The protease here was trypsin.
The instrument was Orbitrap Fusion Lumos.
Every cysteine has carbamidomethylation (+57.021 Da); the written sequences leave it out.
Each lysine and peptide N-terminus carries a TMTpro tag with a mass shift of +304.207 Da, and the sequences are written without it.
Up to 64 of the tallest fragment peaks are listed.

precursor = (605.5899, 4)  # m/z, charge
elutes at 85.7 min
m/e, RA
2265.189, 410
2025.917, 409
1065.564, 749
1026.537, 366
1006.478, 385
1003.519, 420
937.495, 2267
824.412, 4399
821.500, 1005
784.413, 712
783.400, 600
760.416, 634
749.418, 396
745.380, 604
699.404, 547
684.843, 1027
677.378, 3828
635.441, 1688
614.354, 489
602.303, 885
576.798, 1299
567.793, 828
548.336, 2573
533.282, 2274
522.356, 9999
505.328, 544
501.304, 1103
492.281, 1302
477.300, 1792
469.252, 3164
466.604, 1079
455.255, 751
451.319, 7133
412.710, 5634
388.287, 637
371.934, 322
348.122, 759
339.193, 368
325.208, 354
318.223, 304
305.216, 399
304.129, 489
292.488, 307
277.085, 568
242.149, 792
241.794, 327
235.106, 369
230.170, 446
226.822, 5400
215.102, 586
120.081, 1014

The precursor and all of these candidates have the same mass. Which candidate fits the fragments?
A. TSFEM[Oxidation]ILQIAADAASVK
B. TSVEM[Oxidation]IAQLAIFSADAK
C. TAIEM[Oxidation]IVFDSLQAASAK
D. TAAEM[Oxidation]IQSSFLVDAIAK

TAAEM[Oxidation]IQSSFLVDAIAK, choice D. Matched b and y ions: 1 for A, 2 for B, 3 for C and 11 for D.

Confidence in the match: near certain
Peaks accounted for:
mz,ion
120.081,imm(F)
215.102,int. VD
235.106,int. SF
242.149,int. IQ
277.085,int. EM[Oxidation]
305.216,intact tag
318.223,y3(2+)
348.122,int. AEM[Oxidation]
451.319,y1
477.300,b2
505.328,y2-NH3
522.356,y2
548.336,b3
635.441,y3
677.378,b4
760.416,b5-CH4SO
821.500,y5
824.412,b5
937.495,b6
1065.564,b7